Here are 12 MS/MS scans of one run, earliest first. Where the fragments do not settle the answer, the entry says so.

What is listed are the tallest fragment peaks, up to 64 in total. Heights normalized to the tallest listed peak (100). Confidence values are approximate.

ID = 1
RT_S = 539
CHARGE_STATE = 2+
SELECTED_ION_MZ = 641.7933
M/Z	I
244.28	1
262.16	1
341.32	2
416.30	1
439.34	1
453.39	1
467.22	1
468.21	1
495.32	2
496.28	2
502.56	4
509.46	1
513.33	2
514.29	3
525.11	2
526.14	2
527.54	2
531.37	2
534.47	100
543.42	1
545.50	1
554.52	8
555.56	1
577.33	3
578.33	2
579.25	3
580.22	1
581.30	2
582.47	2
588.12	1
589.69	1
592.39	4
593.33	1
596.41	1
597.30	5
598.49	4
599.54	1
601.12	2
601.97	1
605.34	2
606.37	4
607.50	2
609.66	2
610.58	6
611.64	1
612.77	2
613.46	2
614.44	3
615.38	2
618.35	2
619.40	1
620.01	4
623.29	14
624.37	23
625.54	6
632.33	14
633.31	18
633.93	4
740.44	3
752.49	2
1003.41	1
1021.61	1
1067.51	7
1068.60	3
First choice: TNPM(+15.99)AM(+15.99)ETISR
Match probability: 90%
Share of listed intensity explained: 42%
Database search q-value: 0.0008
Residues whose order the peaks leave open: T1-N2, P3-M6, E7-R11
Fragment ions: y5 (605.34), y9 (1067.51), y9(2+) (534.47), b5-H2O (513.33), b5-NH3 (514.29), parent-H2O(2+) (632.33), y9 M+1 (1068.60)

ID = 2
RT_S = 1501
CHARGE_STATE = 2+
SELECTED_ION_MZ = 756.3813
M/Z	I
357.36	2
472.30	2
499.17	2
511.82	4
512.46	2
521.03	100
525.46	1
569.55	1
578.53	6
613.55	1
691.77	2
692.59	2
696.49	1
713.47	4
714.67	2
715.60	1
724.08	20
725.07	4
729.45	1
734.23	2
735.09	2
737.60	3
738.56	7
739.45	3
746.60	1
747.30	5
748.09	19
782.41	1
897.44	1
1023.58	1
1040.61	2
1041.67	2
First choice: NIEDPTETSPRPR
Match probability: 90%
Share of listed intensity explained: 60%
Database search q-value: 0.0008
Residues whose order the peaks leave open: N1-E3, P5-E7, T8-R13
Fragment ions: y6 (713.47), y9 (1040.61), y9(2+) (521.03), y10(2+) (578.53), y9-H2O(2+) (511.82), parent-H2O(2+) (747.30), y6 M+1 (714.67), y9 M+1 (1041.67)

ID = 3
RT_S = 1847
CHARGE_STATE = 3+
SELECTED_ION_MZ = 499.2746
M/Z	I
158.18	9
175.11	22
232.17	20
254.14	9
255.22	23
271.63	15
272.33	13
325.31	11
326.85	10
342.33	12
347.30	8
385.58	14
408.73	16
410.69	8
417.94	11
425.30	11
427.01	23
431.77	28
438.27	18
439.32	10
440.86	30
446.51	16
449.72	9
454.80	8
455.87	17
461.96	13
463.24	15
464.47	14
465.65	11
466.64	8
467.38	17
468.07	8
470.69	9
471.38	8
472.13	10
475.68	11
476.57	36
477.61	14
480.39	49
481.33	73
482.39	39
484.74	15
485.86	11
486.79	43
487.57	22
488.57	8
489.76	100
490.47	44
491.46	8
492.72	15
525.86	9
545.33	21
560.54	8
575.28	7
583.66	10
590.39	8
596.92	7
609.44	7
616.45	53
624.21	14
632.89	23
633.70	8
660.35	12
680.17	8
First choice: HKAPVM(+15.99)SIAVVDGR
Match probability: 99%
Share of listed intensity explained: 22%
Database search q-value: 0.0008
Residues whose order the peaks leave open: K2-M6, S7-I8
Fragment ions: y1 (175.11), y2 (232.17), y3 (347.30), y5 (545.33), y6 (616.45), y8(2+) (408.73), y13(2+) (680.17), b8(2+) (440.86), b9(2+) (476.57), b10(2+) (525.86), b11(2+) (575.28), b12(2+) (632.89)

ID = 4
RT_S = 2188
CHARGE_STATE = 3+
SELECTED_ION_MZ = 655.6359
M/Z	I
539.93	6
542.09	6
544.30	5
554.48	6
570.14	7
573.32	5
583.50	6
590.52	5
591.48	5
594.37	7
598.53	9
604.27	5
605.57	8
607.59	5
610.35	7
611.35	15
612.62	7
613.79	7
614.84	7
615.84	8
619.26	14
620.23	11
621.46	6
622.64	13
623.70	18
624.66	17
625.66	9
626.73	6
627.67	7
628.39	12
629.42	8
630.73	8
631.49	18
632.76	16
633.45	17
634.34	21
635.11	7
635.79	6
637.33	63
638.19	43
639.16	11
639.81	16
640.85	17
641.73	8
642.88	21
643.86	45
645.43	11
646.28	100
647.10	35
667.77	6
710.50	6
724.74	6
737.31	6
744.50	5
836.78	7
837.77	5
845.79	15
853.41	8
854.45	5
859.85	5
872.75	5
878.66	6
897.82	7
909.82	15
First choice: QTDTANEM(+15.99)ADQIDQLQK
Match probability: 90%
Share of listed intensity explained: 8%
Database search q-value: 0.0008
Organism: Magallana gigas
Residues whose order the peaks leave open: Q1-Q11, D13-L15, Q16-K17
Fragment ions: y5 (631.49), y6 (744.50), b11(2+) (611.35), b15(2+) (845.79), b16(2+) or y16-H2O(2+) (909.82)

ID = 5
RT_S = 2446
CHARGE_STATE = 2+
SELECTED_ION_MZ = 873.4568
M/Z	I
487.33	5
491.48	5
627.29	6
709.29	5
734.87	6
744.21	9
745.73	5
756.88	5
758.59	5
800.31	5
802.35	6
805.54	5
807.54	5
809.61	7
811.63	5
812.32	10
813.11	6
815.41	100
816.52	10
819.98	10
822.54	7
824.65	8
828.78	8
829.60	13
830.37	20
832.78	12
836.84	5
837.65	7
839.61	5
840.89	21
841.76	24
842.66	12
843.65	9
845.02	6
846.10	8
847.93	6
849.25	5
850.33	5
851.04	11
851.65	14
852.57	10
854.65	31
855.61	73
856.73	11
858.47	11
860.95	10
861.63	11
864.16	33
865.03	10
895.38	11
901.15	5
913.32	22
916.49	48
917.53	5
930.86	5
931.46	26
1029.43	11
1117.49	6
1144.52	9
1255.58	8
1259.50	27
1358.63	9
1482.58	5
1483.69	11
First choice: TSAQVDDLTPQVTTAAK
Match probability: 99%
Share of listed intensity explained: 44%
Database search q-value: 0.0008
Residues whose order the peaks leave open: T1-A3, P10-V12, T13-K17
Fragment ions: y8 (815.41), y9 (916.49), y10 (1029.43), y11 (1144.52), y12 (1259.50), y13 (1358.63), y14(2+) (744.21), b5 (487.33), b8 (830.37), b9 (931.46), b12 (1255.58), y14-H2O(2+) (734.87), b8-H2O (812.32), b9-H2O (913.32), a8 (802.35), parent-H2O(2+) (864.16), y8 M+1 (816.52), y9 M+1 (917.53)

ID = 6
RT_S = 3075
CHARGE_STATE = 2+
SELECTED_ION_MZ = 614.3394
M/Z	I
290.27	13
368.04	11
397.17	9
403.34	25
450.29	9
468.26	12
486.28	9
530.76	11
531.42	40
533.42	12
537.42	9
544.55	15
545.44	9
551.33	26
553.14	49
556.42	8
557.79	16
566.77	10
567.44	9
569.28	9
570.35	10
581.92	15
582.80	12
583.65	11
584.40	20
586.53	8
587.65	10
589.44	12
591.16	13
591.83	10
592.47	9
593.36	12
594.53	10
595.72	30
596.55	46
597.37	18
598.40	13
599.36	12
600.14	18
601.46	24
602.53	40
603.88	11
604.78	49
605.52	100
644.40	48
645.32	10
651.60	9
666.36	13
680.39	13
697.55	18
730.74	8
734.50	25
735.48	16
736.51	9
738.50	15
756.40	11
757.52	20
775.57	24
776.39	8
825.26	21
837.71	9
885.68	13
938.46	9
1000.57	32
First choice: INDQLLQLDR
Match probability: 99%
Share of listed intensity explained: 31%
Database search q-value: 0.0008
Residues whose order the peaks leave open: I1-N2, D9-R10
Fragment ions: y2 (290.27), y3 (403.34), y4 (531.42), y5 (644.40), y6 (757.52), y7 (885.68), y8 (1000.57), b5 (584.40), b6 (697.55), b6-NH3 (680.39), parent-H2O(2+) (605.52), y5 M+1 (645.32)

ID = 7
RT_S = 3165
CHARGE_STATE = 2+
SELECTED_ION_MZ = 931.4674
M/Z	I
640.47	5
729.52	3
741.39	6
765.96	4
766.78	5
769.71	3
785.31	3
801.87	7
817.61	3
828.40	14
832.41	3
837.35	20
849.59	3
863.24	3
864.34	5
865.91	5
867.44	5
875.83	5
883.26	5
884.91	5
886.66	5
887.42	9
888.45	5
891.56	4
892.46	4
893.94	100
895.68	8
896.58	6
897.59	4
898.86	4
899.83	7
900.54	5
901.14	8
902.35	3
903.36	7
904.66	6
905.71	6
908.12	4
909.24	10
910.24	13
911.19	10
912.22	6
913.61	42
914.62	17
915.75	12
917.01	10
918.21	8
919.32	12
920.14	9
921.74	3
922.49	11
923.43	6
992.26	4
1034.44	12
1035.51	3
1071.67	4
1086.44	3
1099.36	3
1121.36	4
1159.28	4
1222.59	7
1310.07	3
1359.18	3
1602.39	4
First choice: ASPPSTVTSPSGSM(+15.99)SLVAIG
Match probability: 60%
Fragment ions: y11 (1034.44), y13 (1222.59), b7 (640.47), b8 (741.39), b9 (828.40), y9-H2O (832.41), y10-H2O (919.32), parent-H2O(2+) (922.49), y10-H2O M+1 (920.14), y11 M+1 (1035.51)

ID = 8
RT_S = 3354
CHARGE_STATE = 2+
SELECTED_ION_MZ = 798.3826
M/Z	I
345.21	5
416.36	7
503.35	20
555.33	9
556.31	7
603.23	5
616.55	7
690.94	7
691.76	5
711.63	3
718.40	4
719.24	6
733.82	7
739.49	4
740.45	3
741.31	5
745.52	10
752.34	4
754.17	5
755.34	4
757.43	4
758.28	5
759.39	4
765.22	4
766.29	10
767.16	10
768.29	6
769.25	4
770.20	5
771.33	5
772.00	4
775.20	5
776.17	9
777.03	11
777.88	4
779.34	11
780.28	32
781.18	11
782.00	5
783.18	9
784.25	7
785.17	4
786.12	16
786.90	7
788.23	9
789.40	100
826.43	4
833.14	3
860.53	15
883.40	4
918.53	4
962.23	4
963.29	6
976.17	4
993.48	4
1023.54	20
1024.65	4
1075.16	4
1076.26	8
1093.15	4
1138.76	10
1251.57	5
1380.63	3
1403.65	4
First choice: QSELDYDEISAAVR
Match probability: 99%
Share of listed intensity explained: 40%
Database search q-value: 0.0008
Residues whose order the peaks leave open: Q1-S2, E3-L4, A11-R14
Fragment ions: y4 (416.36), y5 (503.35), y6 (616.55), y7 (745.52), y8 (860.53), y9 (1023.54), y10 (1138.76), y12(2+) (690.94), b5-H2O (555.33), b6-H2O (718.40), b13-H2O (1403.65), parent-H2O(2+) (789.40), y9 M+1 (1024.65)

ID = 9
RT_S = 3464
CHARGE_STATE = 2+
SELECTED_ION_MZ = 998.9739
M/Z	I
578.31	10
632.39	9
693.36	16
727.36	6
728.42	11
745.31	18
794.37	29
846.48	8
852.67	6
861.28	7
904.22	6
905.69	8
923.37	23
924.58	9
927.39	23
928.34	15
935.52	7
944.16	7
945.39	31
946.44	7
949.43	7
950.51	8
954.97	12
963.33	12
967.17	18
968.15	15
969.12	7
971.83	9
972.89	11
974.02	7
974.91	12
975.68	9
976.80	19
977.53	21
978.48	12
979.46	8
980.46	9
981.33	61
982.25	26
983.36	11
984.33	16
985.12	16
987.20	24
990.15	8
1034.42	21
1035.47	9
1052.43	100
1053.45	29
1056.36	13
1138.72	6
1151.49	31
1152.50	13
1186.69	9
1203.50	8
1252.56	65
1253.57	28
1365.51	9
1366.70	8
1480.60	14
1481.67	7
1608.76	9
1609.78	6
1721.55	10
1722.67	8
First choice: FQIQDITVEETDNSETK
Match probability: 99%
Share of listed intensity explained: 57%
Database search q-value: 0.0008
Residues whose order the peaks leave open: F1-Q2, N13-K17
Fragment ions: y5 (578.31), y6 (693.36), y7 (794.37), y8 (923.37), y9 (1052.43), y10 (1151.49), y11 (1252.56), y12 (1365.51), y13 (1480.60), y14 (1608.76), y15(2+) (861.28), b5 (632.39), b6 (745.31), b7 (846.48), b8 (945.39), b10 (1203.50), y9-H2O (1034.42), b6-H2O (727.36), b6-NH3 (728.42), b8-H2O (927.39), parent-H2O(2+) (990.15), b8-H2O M+1 (928.34), b8 M+1 (946.44), y9-H2O M+1 (1035.47), y9 M+1 (1053.45), y10 M+1 (1152.50), y11 M+1 (1253.57), y12 M+1 (1366.70), y13 M+1 (1481.67), y14 M+1 (1609.78)

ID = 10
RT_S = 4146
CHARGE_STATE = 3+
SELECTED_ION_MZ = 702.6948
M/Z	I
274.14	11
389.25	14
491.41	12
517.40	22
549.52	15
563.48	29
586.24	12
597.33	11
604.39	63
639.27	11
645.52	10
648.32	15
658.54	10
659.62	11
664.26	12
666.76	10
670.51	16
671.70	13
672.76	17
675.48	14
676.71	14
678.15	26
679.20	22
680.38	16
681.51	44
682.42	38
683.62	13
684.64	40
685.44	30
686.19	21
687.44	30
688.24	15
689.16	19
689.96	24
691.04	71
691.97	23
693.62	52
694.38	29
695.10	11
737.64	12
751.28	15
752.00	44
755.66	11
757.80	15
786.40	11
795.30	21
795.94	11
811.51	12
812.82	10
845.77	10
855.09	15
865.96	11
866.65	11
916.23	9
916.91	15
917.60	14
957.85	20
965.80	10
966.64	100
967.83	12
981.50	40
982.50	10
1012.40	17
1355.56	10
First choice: VGAAVAQITSNIDDFSQDVR
Match probability: 90%
Share of listed intensity explained: 34%
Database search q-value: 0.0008
Residues whose order the peaks leave open: V1-V5, A6-Q7, I8-T9, S10-I12
Fragment ions: y2 (274.14), y3 (389.25), y4 (517.40), y5 (604.39), y6 (751.28), y7 (866.65), y8 (981.50), y8(2+) (491.41), y11(2+) (648.32), y13(2+) (755.66), y15(2+) (855.09), b7 (597.33), b9 (811.51), b12(2+) (563.48), b14 (1355.56), b15(2+) (752.00), b18(2+) (916.91), b19(2+) (966.64), y8 M+1 (982.50)

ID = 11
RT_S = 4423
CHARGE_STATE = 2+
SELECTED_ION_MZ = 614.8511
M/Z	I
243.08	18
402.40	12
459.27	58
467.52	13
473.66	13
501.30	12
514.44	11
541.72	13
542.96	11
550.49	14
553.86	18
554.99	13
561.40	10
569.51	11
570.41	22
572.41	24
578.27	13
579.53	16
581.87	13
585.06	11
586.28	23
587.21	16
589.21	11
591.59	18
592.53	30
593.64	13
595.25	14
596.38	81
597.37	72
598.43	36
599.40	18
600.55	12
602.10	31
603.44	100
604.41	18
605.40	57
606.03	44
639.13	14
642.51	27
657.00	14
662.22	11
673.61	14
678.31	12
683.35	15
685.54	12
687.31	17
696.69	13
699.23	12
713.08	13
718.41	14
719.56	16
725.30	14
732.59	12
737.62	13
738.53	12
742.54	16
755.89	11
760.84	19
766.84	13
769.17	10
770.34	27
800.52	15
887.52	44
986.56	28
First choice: IEVSDLLGLNR
Match probability: 99%
Share of listed intensity explained: 21%
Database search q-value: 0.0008
Residues whose order the peaks leave open: I1-E2, G8-R11
Fragment ions: y4 (459.27), y5 (572.41), y6 (685.54), y7 (800.52), y8 (887.52), y9 (986.56), b2 (243.08), b7 (770.34), parent-H2O(2+) (605.40)

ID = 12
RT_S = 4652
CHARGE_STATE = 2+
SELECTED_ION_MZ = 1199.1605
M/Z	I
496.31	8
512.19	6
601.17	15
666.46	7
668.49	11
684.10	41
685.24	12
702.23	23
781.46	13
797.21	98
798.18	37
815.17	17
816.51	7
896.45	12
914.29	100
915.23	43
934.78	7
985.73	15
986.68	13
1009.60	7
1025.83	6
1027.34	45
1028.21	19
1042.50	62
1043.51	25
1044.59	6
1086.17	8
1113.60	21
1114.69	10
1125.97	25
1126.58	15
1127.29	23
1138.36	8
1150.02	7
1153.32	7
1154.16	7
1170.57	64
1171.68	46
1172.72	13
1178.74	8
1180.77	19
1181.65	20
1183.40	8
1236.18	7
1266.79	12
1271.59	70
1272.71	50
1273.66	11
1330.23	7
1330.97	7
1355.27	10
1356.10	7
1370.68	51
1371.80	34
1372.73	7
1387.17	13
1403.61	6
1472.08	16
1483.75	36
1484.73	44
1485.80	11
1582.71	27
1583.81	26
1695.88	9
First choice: (+42.01)-AEATDATLVLVTGAGGFIATHIVK
Match probability: 99%
Share of listed intensity explained: 76%
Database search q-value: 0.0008
Residues whose order the peaks leave open: A1-A6, G15-F17, A19-T20, H21-V23
Fragment ions: y4 (496.31), y6 (668.49), y7 (781.46), y10 (1042.50), y11 (1113.60), y12 (1170.57), y13 (1271.59), y14 (1370.68), y15 (1483.75), y16 (1582.71), y17 (1695.88), b6 (601.17), b7 (702.23), b8 (815.17), b9 (914.29), b10 (1027.34), b11 (1126.58), b23(2+) (1125.97), b5-H2O (512.19), b7-H2O (684.10), b8-H2O (797.21), b9-H2O (896.45), b10-H2O (1009.60), b7-H2O M+1 (685.24), b8-H2O M+1 (798.18), b9 M+1 (915.23), b10 M+1 (1028.21), y10 M+1 (1043.51), y11 M+1 (1114.69), y12 M+1 (1171.68), y13 M+1 (1272.71), y14 M+1 (1371.80), y16 M+1 (1583.81)

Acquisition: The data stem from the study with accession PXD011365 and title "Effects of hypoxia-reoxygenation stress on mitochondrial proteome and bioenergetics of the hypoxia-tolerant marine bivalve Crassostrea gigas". The sample comes from Magallana gigas. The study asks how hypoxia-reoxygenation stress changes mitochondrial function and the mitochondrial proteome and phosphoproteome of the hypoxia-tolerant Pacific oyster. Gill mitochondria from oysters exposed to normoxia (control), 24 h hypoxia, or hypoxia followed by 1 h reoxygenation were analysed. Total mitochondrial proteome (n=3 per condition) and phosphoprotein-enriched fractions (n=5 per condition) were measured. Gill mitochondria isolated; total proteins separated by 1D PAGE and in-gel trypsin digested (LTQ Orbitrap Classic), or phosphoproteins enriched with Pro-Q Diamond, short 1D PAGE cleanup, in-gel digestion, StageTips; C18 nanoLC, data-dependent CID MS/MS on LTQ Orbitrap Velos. Sample details: material: gill mitochondria. The digesting enzyme was trypsin. Fragmentation mode: CID. Fragment masses are of low resolution, good to about 0.5 m/z.